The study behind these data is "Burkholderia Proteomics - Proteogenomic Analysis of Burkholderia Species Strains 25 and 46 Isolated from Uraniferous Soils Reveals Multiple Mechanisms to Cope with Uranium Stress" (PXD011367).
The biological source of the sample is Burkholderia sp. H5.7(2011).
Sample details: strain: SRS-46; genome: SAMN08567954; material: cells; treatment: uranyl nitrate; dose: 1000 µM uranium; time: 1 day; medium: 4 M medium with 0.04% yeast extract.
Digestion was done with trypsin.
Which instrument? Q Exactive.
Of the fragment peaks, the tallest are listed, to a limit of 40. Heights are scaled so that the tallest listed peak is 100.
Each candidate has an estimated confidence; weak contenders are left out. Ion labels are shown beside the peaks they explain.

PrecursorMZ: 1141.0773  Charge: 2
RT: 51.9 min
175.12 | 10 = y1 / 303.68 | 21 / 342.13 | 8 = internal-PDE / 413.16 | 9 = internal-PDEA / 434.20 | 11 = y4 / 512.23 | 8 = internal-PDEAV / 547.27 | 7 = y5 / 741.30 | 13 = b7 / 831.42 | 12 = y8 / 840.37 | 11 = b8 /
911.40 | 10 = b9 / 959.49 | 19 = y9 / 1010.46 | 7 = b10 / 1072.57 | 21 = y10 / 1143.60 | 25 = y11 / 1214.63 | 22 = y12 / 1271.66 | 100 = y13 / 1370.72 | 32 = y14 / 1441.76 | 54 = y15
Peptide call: DVNPDEAVAVGAAIQGQVLSGDR (prob. 0.99)
PTMs: none
Chemical formula: C95H157N29O36
Precursor mass error: +2.4 ppm
Matched intensity: 95%
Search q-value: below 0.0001
Measured neutral mass: 2280.140 Da
Stretches of unproven order: D1-A7, G16-V18, S20-D22